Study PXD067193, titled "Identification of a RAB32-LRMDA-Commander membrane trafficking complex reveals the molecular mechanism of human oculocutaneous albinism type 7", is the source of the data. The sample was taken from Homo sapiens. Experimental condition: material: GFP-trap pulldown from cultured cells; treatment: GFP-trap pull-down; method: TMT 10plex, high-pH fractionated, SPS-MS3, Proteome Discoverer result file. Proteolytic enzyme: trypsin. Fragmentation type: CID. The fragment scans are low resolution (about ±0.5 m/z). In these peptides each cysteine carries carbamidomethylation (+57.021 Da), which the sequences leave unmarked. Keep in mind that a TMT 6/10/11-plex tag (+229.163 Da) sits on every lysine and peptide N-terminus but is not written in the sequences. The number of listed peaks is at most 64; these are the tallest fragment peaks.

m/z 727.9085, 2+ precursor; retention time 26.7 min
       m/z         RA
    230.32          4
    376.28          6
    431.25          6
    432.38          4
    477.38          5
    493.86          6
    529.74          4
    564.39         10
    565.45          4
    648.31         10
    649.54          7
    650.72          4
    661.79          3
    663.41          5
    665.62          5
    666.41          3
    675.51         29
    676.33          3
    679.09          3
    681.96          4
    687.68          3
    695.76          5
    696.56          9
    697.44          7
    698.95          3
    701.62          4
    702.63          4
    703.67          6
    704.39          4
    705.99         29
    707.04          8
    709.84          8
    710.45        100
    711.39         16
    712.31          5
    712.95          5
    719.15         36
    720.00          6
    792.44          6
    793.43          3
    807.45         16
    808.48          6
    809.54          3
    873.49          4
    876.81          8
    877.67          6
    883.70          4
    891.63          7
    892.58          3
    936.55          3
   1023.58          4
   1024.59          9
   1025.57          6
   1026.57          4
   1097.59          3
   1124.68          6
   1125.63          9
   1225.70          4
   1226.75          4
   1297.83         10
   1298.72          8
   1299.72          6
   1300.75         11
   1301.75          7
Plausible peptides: {"TTSEGSVSTK": "99%"}
PTMs: only the fixed ones
Monoisotopic mass: 1453.8030 Da
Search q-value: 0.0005
Protein's organism: Homo sapiens
Precursor neutral mass: 1453.802 Da
Fragment ions: 376.28: y1, 477.38: y2, 564.39: y3, 565.45: y3 isotope, 648.31: b4, 663.41: y4, 719.15: parent-H2O^2+, 792.44: b6, 793.43: b6 isotope, 807.45: y6, 808.48: y6 isotope, 873.49: b7-H2O, 891.63: b7, 892.58: b7 isotope, 936.55: y7, 1023.58: y8, 1124.68: y9